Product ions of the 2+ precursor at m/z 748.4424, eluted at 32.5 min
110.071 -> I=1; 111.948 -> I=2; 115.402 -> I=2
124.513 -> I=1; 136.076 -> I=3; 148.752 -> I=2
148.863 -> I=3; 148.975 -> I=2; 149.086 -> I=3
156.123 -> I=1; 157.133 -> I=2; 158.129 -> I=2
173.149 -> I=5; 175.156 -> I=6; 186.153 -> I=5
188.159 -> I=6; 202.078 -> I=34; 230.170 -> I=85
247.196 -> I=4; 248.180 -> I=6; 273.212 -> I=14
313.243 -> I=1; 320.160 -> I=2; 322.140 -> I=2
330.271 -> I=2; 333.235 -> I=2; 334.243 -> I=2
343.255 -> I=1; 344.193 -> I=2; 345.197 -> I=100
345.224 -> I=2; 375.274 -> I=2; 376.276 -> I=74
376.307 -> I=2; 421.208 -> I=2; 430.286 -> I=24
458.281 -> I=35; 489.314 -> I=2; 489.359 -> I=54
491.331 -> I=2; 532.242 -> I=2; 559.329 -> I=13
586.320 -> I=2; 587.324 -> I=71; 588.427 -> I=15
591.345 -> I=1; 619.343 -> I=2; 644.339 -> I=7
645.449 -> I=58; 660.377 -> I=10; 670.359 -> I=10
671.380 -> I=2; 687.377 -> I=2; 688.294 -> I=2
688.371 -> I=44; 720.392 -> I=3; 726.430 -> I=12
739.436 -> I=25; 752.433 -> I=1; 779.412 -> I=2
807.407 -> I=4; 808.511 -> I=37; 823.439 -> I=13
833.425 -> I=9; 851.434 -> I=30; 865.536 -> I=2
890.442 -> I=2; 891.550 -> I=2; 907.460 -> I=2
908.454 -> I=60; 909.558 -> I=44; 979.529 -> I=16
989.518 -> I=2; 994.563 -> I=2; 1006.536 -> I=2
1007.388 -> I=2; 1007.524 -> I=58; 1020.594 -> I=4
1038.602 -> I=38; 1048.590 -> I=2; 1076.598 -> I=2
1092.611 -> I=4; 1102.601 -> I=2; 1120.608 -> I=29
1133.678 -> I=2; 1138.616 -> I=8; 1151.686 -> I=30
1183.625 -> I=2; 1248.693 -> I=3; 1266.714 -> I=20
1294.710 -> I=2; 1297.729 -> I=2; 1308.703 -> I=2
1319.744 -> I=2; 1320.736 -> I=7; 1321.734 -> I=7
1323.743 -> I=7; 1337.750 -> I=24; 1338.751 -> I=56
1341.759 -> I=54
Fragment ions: 376.28 -> y1, 489.36 -> y2, 588.43 -> y3, 645.45 -> y4, 808.51 -> y5, 909.56 -> y6, 1038.60 -> y7, 1151.69 -> y8, 345.20 -> b1, 458.28 -> b2, 587.32 -> b3, 688.37 -> b4, 851.43 -> b5, 908.45 -> b6, 1007.52 -> b7, 1120.61 -> b8, 891.55 -> y6-H2O, 1020.59 -> y7-H2O, 1133.68 -> y8-H2O, 670.36 -> b4-H2O, 833.43 -> b5-H2O, 890.44 -> b6-H2O, 989.52 -> b7-H2O, 1102.60 -> b8-H2O, 430.29 -> a2, 559.33 -> a3, 660.38 -> a4, 823.44 -> a5, 979.53 -> a7, 1092.61 -> a8, 739.44 -> p-H2O 2+, 320.16 -> internal-YGV, 322.14 -> internal-TYG, 421.21 -> internal-TYGV, 136.08 -> Y immonium, 230.17 -> whole tag
Best candidate: (+229.16)-DIETYGVIK(+229.16)
Certainty: 50%
Not ruled out: (+229.16)-DIETYGVLK(+229.16) (confidence 50%)
These differ only by I and L, which have the same mass.

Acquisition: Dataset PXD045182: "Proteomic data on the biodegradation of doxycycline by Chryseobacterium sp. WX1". The sample was prepared from Chryseobacterium sp. P567. Recorded for this sample: strain: WX1; material: cells; time: 24 h; medium: doxycycline degradation medium. Proteolytic enzyme: trypsin. Spectra were acquired by HCD fragmentation; the instrument was Orbitrap Exploris 480.